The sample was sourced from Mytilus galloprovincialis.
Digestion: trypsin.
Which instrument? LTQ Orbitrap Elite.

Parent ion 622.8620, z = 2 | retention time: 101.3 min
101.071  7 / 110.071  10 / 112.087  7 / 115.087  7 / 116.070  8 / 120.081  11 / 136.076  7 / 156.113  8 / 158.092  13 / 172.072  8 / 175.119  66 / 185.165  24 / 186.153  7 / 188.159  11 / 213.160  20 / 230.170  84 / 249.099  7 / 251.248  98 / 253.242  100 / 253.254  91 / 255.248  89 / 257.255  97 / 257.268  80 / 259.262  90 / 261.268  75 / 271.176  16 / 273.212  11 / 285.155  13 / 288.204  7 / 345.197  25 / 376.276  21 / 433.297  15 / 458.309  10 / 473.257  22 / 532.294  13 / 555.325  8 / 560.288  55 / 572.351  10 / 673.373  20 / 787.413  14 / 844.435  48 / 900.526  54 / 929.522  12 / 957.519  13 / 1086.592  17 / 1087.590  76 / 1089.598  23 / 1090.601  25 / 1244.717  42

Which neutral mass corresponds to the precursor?
From (m/z − 1.00728) × 2 we get 1243.709 Da.

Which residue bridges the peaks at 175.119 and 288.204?
A difference of 113.085 is observed; it matches leucine or isoleucine (L/I), residue mass 113.084.

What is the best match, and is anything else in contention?
[TMT6plex]-DQSINGLLR (almost certain)

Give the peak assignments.
m/z 101.071: imm Q
m/z 112.087: imm R-NH3
m/z 158.092: y1-NH3
m/z 175.119: y1
m/z 230.170: tag ion
m/z 271.176: y2-NH3
m/z 285.155: int ING
m/z 288.204: y2
m/z 345.197: b1
m/z 458.309: y4
m/z 473.257: b2
m/z 532.294: a3
m/z 555.325: y5-NH3
m/z 560.288: b3
m/z 572.351: y5
m/z 673.373: b4
m/z 787.413: b5
m/z 844.435: b6
m/z 900.526: y8
m/z 929.522: a7
m/z 957.519: b7
m/z 1244.717: precursor

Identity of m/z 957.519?
The ion b7 gives the peak at m/z 957.519; it corresponds to the first 7 residues (DQSINGL), charge 1+.

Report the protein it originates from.
FAM20 C-terminal domain-containing protein (MGAL_10B039958, A0A8B6DT47), residues 187 to 195.

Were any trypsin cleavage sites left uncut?
There are none.

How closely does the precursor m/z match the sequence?
With a calculated m/z of 622.8616, the error comes to +0.6 ppm.